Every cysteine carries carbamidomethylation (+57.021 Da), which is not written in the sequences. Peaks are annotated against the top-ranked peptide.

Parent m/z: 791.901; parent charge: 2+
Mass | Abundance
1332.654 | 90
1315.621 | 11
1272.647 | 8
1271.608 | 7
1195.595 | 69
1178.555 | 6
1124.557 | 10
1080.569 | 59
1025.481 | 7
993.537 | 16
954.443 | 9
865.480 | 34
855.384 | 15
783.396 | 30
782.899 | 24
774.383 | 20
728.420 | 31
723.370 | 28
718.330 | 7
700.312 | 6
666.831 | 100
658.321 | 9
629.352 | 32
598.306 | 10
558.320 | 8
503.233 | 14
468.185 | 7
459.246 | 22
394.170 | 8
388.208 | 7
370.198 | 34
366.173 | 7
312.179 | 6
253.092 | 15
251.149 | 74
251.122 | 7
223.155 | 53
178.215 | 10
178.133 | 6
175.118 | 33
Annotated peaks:
175.12	y1
312.18	y2
459.25	y3
558.32	y4
629.35	y5
728.42	y6
865.48	y7
993.54	y8
1080.57	y9
1195.60	y10
598.31	y10^2+
1332.65	y11
666.83	y11^2+
723.37	y12^2+
251.15	b2
388.21	b3
503.23	b4
718.33	b6
855.38	b7
954.44	b8
1025.48	b9
1124.56	b10
1271.61	b11
1178.56	y10-17
1315.62	y11-17
658.32	y11-17^2+
370.20	b3-18
700.31	b6-18
223.16	a2
782.90	parent-18^2+
783.40	parent-17^2+
253.09	int(HD)
468.19	int(HDSQ)
Call: HLHDSQHVAVFHR
Conf.: confident
PTMs: none
Monoisotopic mass: 1581.7913 Da
Share of listed intensity explained: 93%
From protein: Palmitoyl thioesterase CPT1C (CPT1C, Q8TCG5)
Residues: 326-338
Organism: Homo sapiens
Residues whose order the peaks leave open: none

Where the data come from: Biological source: Homo sapiens. Sample conditions: material: retinal pigment epithelium, organelle-enriched fraction; clinical group: early AMD (Minnesota Grading System stage 2). The proteins had been digested by trypsin. Spectrometer: Orbitrap Fusion Lumos.